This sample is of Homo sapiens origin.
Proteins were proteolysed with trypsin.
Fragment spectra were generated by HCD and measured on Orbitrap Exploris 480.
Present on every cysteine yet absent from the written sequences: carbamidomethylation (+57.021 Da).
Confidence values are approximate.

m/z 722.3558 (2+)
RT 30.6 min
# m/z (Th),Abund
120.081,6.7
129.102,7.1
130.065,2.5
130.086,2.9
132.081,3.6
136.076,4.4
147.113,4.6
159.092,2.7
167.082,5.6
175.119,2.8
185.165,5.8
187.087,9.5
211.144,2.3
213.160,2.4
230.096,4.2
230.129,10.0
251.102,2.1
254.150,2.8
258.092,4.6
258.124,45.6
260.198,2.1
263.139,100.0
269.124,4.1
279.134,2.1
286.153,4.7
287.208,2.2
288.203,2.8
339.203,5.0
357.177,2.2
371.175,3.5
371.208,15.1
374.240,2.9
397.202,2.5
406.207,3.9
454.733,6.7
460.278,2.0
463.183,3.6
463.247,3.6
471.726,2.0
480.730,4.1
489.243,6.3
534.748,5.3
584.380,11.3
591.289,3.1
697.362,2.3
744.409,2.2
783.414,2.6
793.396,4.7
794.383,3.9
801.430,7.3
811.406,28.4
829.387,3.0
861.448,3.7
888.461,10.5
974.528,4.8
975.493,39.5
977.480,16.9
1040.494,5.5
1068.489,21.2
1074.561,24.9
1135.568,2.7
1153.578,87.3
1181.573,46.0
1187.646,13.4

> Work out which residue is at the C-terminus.
Phenylalanine [F].

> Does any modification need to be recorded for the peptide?
The answer is no.

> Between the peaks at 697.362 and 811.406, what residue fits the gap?
Gap 114.044: asparagine (N), residue mass 114.043.

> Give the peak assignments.
263.139 is y2 +PF | 286.153 is b2 +ER | 697.362 is b7 | 811.406 is b8 +N | 406.207 is b8++ | 454.733 is b9++ +P | 1068.489 is b10 +C | 534.748 is b10++ | 1181.573 is b11 +I | 591.289 is b11++ | 269.124 is b2-NH3 | 793.396 is b8-H2O | 794.383 is b8-NH3 | 397.202 is b8-H2O++ | 783.414 is a8 | 1040.494 is a10 | 1153.578 is a11 | 371.175 is int(PCI) | 120.081 is Imm-F

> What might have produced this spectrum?
1) ERPGLGSNPCIPF (confident, 99%)

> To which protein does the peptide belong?
Golgin subfamily A member 2 (GOLGA2, Q08379), residues 975 to 987.

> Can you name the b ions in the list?
b2, b7, b8, b9, b10 and b11.

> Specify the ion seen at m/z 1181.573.
For m/z 1181.573, the assignment is b11: the first 11 residues (ERPGLGSNPCI), charge 1+.

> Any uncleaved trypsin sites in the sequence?
Zero.